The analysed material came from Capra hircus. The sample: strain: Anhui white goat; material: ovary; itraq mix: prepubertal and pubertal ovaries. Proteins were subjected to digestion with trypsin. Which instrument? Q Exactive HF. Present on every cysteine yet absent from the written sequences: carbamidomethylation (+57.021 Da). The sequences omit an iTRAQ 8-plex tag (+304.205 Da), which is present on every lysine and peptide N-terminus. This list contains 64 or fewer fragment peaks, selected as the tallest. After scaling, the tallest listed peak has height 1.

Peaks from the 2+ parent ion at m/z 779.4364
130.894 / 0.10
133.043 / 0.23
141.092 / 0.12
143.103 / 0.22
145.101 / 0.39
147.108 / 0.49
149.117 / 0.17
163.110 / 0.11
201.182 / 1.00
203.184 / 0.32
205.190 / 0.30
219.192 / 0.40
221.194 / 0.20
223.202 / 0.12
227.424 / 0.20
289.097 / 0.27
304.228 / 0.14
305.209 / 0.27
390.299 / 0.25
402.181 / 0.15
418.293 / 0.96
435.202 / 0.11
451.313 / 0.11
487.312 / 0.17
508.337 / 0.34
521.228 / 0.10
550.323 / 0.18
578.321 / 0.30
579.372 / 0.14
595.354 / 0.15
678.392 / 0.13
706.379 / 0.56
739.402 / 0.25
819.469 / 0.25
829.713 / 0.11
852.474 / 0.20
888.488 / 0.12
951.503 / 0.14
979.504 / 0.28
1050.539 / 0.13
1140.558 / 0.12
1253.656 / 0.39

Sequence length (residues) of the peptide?
Peptide length = 8 residues.

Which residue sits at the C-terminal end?
Lysine, written K.

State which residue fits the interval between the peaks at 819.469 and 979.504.
Gap 160.035: cysteine (C) with carbamidomethylation, residue mass 160.031.

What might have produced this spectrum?
#1 LCQLCAGK (confidence 99%)

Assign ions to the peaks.
451.31: y(1)
508.34: y(2)
579.37: y(3)
739.40: y(4)
852.47: y(5)
1140.56: y(7)
418.29: b(1)
578.32: b(2)
706.38: b(3)
819.47: b(4)
979.50: b(5)
1050.54: b(6)
390.30: a(1)
550.32: a(2)
678.39: a(3)
951.50: a(5)
133.04: immonium C(cam)
305.21: whole tag

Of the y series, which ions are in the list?
y1, y2, y3, y4, y5 and y7.

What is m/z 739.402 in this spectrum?
The ion observed at m/z 739.402 is y(4). It represents the last 4 residues (CAGK), charge 1+.

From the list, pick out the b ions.
b1, b2, b3, b4, b5 and b6.